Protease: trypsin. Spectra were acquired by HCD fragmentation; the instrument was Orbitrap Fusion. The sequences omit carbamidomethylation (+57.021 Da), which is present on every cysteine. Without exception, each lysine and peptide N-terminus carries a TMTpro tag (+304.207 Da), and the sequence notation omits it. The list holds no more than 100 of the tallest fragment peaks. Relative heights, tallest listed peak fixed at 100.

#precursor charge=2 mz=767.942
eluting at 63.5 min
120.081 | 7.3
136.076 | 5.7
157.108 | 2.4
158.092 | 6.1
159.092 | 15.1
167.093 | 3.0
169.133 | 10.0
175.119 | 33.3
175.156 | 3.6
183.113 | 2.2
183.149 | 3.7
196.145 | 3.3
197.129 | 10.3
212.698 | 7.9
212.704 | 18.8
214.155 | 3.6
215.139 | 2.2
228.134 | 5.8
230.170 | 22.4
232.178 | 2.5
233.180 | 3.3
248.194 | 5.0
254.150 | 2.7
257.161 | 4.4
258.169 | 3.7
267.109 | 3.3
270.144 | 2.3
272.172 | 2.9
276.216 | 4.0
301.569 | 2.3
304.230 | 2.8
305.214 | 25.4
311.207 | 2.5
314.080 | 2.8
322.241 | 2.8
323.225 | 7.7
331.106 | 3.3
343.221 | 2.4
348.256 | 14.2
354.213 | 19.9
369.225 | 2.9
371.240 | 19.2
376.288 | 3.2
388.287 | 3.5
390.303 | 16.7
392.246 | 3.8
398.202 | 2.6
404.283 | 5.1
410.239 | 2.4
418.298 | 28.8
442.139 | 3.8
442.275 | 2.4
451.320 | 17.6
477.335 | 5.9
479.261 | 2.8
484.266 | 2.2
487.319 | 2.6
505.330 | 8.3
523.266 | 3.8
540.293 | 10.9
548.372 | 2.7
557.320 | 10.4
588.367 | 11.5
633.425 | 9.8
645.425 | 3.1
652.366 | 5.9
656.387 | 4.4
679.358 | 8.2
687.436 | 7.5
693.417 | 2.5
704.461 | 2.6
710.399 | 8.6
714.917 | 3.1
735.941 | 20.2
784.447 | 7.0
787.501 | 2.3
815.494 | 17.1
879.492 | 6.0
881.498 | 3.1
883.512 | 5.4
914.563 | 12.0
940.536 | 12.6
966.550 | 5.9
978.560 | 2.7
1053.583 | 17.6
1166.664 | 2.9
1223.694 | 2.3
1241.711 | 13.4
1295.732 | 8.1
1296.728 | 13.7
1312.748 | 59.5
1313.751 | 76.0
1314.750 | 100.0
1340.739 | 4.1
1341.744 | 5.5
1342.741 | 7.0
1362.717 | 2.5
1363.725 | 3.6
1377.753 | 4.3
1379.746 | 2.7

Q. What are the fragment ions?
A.
- y_1-18, 157.108
- y_1-17, 158.092
- Imm-W, 159.092
- y_1, 175.119
- y_2-17, 257.161
- intact tag, 305.214
- y_3-17, 354.213
- y_3, 371.240
- a_1, 390.303
- b_1, 418.298
- a_2, 477.335
- b_2-18, 487.319
- b_2, 505.330
- y_4-17, 540.293
- y_4, 557.320
- b_3-64, 588.367
- b_3, 652.366
- y_5, 656.387
- b_4-64, 687.436
- prec-64^2+, 735.941
- y_6, 784.447
- b_5-64, 815.494
- b_5, 879.492
- y_7, 883.512
- b_6-64, 914.563
- y_8-64, 966.550
- b_6, 978.560
- y_9-64, 1053.583
- b_9-18, 1342.741

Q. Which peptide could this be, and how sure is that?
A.
  LSM[+15.9949]VQVWPVR, 0.99

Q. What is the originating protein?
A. V-type proton ATPase catalytic subunit A (Atp6v1a, A0A1W2Q641), residues 249 to 258.